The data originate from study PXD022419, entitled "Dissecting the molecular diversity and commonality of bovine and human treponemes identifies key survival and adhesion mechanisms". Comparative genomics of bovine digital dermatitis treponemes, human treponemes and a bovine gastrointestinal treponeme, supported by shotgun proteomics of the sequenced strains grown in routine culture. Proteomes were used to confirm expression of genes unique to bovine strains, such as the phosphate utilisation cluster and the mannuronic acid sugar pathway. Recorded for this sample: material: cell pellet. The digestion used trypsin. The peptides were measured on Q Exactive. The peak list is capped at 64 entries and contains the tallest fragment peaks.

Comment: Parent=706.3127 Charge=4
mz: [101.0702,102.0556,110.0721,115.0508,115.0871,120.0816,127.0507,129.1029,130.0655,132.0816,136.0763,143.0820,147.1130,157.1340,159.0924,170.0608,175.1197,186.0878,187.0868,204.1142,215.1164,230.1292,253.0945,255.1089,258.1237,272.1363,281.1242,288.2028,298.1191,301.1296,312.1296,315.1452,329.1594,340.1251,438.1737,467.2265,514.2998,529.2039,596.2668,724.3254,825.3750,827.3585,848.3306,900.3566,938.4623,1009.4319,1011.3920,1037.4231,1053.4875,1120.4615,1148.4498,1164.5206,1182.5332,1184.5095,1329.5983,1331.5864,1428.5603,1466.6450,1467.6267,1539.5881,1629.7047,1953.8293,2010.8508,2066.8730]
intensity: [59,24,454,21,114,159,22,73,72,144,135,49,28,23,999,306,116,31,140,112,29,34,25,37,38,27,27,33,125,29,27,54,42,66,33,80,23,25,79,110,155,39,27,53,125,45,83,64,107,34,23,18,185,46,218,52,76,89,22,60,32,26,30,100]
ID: AAWQGGGGAGGHDAYHFEDLTQEYER
Posterior probability: 99%
PTMs: none
Elemental formula: C123H168N36O42
Theoretical neutral mass: 2821.2117 Da
Bond coverage: 14 of 25
Protein: Glycosyl hydrolase family 13 catalytic domain-containing protein (HMPREF9195_02376, A0AA87NNQ5)
Observed mass: 2821.222 Da
Annotated peaks: y1 at 175.1197; y3 at 467.2265; y4 at 596.2668; y5 at 724.3254; y6 at 825.3750; y7 at 938.4623; y8 at 1053.4875; y9 at 1182.5332; y10 at 1329.5983; y11 at 1466.6450; y12 at 1629.7047; y17 at 2066.8730; b2 at 143.0820; b3 at 329.1594; y9-H2O at 1164.5206; y24-H2O++ at 1331.5864; a2 at 115.0871; int. GG at 115.0508; int. QG at 186.0878; int. AW-CO at 230.1292; int. HD at 253.0945; int. AW at 258.1237; int. YH at 301.1296; int. WQ at 315.1452; int. HFED at 529.2039; immonium Q at 101.0702; immonium E at 102.0556; immonium H at 110.0721; immonium F at 120.0816; immonium Y at 136.0763; immonium W at 159.0924